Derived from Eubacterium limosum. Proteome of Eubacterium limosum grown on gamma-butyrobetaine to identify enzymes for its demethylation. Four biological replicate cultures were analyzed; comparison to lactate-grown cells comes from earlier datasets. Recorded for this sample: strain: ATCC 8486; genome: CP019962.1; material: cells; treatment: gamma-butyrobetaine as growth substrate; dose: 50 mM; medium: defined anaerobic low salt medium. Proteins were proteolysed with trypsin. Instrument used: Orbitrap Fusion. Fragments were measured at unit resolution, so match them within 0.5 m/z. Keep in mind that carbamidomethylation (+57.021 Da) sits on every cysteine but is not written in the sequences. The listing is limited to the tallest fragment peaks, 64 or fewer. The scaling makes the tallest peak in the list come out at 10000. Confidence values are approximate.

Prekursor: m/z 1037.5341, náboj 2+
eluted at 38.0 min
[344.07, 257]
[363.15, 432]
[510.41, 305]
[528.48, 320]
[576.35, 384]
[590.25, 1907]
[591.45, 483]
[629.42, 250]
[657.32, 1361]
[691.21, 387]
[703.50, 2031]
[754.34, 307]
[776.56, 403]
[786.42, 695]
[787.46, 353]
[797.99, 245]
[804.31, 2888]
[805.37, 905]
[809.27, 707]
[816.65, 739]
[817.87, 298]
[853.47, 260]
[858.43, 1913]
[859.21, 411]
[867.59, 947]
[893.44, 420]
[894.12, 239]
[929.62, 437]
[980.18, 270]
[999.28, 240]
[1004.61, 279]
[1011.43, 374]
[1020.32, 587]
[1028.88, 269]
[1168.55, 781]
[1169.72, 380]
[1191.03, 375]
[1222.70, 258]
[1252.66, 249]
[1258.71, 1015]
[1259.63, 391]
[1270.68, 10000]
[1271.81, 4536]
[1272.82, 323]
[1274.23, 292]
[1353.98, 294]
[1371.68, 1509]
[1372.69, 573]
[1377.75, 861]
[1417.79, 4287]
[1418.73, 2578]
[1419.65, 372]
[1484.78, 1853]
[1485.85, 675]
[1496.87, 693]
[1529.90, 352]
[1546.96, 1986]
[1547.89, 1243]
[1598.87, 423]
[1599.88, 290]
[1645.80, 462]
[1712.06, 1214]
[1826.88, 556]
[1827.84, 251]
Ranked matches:
- ALDEVEFPDELIINLDTK [99%]
Modified residues: none
Molecular formula: C93H148N20O33
Mass error: +0.9 ppm
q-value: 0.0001
Protein match: Phosphatase (B2M23_08335, A0AAC9W315)
Precursor neutral mass: 2073.054 Da
Explained peaks:
[344.07, 257] "unknown"
[363.15, 432] "y3"
[510.41, 305] "b5-18"
[528.48, 320] "b5"
[576.35, 384] "unknown"
[590.25, 1907] "y5"
[591.45, 483] "unknown"
[629.42, 250] "a6"
[657.32, 1361] "b6"
[691.21, 387] "unknown"
[703.50, 2031] "y6"
[754.34, 307] "unknown"
[776.56, 403] "a7"
[786.42, 695] "b7-18"
[787.46, 353] "b7-18 M+1"
[797.99, 245] "unknown"
[804.31, 2888] "b7"
[805.37, 905] "b7 M+1"
[809.27, 707] "unknown"
[816.65, 739] "y7"
[817.87, 298] "unknown"
[853.47, 260] "unknown"
[858.43, 1913] "unknown"
[859.21, 411] "unknown"
[867.59, 947] "unknown"
[893.44, 420] "unknown"
[894.12, 239] "unknown"
[929.62, 437] "y8"
[980.18, 270] "unknown"
[999.28, 240] "unknown"
[1004.61, 279] "unknown"
[1011.43, 374] "unknown"
[1020.32, 587] "unknown"
[1028.88, 269] "unknown"
[1168.55, 781] "unknown"
[1169.72, 380] "unknown"
[1191.03, 375] "unknown"
[1222.70, 258] "unknown"
[1252.66, 249] "y11-18"
[1258.71, 1015] "b11"
[1259.63, 391] "b11 M+1"
[1270.68, 10000] "y11"
[1271.81, 4536] "y11 M+1"
[1272.82, 323] "unknown"
[1274.23, 292] "unknown"
[1353.98, 294] "unknown"
[1371.68, 1509] "b12"
[1372.69, 573] "b12 M+1"
[1377.75, 861] "unknown"
[1417.79, 4287] "y12"
[1418.73, 2578] "y12 M+1"
[1419.65, 372] "unknown"
[1484.78, 1853] "b13"
[1485.85, 675] "b13 M+1"
[1496.87, 693] "unknown"
[1529.90, 352] "y13-17"
[1546.96, 1986] "y13"
[1547.89, 1243] "y13 M+1"
[1598.87, 423] "b14"
[1599.88, 290] "b14 M+1"
[1645.80, 462] "y14"
[1712.06, 1214] "b15"
[1826.88, 556] "b16"
[1827.84, 251] "b16 M+1"